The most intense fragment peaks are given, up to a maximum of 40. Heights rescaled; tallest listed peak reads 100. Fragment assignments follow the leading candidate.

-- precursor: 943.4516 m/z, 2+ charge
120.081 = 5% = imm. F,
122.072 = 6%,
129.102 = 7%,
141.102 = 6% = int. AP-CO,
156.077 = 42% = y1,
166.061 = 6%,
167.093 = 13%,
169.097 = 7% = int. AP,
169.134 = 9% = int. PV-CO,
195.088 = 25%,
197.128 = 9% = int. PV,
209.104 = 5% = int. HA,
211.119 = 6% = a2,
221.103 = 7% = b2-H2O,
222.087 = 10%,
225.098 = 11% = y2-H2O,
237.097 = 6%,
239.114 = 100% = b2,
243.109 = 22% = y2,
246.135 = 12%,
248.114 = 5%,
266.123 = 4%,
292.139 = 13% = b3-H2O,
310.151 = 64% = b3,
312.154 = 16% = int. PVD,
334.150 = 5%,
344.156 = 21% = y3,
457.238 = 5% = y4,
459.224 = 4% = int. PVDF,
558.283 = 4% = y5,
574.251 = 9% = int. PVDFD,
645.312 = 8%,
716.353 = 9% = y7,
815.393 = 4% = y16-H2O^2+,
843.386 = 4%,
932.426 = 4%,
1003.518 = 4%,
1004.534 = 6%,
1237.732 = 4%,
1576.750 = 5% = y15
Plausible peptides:
#1 THAPVDFDTSVASTITSH	0.99
Modified residues: none | Chemical formula: C81H124N22O30 | Monoisotopic mass: 1884.8854 Da | Mass error: +1.7 ppm | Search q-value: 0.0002 | From protein: Formate acetyltransferase (pflB, B4EV98) | Species: Proteus mirabilis

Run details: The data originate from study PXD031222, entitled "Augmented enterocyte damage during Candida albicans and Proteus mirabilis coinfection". Species in the dataset: Candida albicans and Proteus mirabilis HI4320. Digest: trypsin. Data were collected on Q Exactive HF.